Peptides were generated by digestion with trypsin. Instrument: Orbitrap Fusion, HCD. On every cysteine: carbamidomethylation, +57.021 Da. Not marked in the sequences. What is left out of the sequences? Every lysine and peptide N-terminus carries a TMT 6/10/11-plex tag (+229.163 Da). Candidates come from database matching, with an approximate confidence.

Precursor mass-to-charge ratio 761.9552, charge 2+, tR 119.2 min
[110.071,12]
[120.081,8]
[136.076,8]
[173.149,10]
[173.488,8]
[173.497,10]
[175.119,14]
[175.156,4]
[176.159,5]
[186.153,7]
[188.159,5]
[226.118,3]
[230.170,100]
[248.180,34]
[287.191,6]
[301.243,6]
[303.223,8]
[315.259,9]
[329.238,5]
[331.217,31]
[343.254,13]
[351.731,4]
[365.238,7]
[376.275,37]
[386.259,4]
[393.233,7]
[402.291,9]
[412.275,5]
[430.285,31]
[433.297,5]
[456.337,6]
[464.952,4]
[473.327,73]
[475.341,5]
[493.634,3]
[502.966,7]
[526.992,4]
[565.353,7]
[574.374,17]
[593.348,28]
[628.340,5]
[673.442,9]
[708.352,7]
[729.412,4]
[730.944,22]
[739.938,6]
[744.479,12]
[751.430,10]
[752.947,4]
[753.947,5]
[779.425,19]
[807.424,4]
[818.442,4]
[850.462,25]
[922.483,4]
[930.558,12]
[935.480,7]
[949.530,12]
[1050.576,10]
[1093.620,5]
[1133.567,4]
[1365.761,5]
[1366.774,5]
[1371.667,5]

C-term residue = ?
Lysine (K)

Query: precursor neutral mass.
Take the m/z, subtract 1.00728, multiply what remains by 2, and you get 1521.896 Da.

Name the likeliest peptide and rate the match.
TVYWAVTPK [confident]

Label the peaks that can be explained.
376.28 is y1, 473.33 is y2, 574.37 is y3, 673.44 is y4, 744.48 is y5, 930.56 is y6, 1093.62 is y7, 331.22 is b1, 430.29 is b2, 593.35 is b3, 779.43 is b4, 850.46 is b5, 949.53 is b6, 1050.58 is b7, 412.28 is b2-H2O, 303.22 is a1, 402.29 is a2, 565.35 is a3, 751.43 is a4, 752.95 is prec-H2O++, 136.08 is imm(Y), 230.17 is cleaved tag